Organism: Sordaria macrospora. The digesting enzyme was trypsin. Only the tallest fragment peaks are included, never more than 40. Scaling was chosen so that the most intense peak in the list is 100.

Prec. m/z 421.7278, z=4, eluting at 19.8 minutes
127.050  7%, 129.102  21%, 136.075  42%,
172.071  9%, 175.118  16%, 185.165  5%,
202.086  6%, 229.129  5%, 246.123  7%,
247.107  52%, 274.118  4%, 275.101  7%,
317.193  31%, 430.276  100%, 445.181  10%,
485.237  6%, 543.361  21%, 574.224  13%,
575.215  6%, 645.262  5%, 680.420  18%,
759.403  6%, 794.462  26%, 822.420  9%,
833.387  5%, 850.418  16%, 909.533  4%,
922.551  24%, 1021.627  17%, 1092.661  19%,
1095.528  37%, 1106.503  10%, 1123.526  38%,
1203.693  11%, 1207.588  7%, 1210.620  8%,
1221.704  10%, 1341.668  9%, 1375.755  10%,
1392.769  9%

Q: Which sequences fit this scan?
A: QYGNEAVKNHILAAR
Estimated confidence: 0.99

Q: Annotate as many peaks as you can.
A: {"Imm-Y": 136.075, "internal GN": 172.071, "y1": 175.118, "y2-NH3": 229.129, "b2-H2O": 274.118, "b2-NH3": 275.101, "y3": 317.193, "y4": 430.276, "b4-H2O": 445.181, "y5": 543.361, "b5-H2O": 574.224, "b6-H2O": 645.262, "y6": 680.420, "y7": 794.462, "y8": 922.551, "y9": 1021.627, "y10": 1092.661, "b10-H2O": 1123.526, "y11-H2O": 1203.693, "y11": 1221.704, "y13": 1392.769}